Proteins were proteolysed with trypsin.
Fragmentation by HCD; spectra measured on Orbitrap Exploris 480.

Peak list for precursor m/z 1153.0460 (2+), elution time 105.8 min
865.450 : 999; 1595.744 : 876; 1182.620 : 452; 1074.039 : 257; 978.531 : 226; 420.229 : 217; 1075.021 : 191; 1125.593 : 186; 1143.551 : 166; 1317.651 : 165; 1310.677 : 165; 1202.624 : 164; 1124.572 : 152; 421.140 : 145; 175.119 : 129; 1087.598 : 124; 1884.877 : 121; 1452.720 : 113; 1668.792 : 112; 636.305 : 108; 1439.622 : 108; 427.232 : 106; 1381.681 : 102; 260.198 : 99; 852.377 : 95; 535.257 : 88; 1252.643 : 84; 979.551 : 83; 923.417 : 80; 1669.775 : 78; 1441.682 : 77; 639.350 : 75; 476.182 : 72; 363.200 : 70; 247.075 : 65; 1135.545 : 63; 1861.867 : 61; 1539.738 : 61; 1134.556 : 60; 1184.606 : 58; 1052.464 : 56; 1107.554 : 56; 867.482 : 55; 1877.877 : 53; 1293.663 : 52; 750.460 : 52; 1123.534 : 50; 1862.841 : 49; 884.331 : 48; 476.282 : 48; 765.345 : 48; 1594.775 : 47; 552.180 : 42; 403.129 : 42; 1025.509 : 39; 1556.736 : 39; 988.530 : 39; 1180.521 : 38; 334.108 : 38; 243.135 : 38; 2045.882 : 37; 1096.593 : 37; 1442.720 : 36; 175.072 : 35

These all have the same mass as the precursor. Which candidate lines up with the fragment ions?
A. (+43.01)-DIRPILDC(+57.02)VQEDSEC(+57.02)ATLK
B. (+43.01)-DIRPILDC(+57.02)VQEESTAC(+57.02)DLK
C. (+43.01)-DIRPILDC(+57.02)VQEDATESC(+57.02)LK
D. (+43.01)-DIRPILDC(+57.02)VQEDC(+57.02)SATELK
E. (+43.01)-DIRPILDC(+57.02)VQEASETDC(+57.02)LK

Candidate E. Looking at matched b and y ions, we get 9 for A, 10 for B, 12 for C, 9 for D and 15 for E.

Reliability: 85%
Fragment annotation:
ion	m/z
y2	260.198
y3	420.229
y4	535.257
y5	636.305
y6	765.345
y7	852.377
y8	923.417
y9	1052.464
y18 2+	1074.039
b9-H2O	1107.554
b9	1125.593
y10	1180.521
y12	1439.622
b14	1669.775
y16	1877.877
b17	2045.882